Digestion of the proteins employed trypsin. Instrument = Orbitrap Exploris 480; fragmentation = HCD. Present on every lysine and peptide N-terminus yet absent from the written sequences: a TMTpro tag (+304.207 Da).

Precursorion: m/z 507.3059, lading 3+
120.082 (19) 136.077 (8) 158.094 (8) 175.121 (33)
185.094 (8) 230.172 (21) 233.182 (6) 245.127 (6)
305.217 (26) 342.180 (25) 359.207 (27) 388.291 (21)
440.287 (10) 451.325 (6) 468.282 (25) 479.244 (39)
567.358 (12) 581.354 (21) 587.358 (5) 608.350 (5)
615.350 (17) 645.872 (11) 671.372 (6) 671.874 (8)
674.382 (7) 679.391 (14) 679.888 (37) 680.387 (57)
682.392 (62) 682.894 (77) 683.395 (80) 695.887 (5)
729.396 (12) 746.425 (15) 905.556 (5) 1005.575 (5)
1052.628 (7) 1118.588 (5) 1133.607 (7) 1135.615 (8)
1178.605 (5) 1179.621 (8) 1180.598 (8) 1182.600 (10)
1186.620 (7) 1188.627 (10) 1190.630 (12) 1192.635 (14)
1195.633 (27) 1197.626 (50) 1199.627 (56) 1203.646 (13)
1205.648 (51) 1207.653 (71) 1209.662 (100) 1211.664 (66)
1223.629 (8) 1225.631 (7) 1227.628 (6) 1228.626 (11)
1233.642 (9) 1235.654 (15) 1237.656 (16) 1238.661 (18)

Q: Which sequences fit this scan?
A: YFNKPSR (99%)

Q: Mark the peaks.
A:
y1 175.121
y3 359.207
y5 905.556
y6 1052.628
b1 468.282
b2 615.350
b3 729.396
b4^2+ 581.354
y1-NH3 158.094
y2-NH3 245.127
y3-NH3 342.180
a1 440.287
a2 587.358
F immonium 120.082
Y immonium 136.077
tag ion 305.217

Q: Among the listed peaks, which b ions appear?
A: b1, b2, b3 and b4.

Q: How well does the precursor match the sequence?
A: The calculated value is m/z 507.3007, and the resulting error is +10.2 ppm.

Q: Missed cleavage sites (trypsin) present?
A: There are none.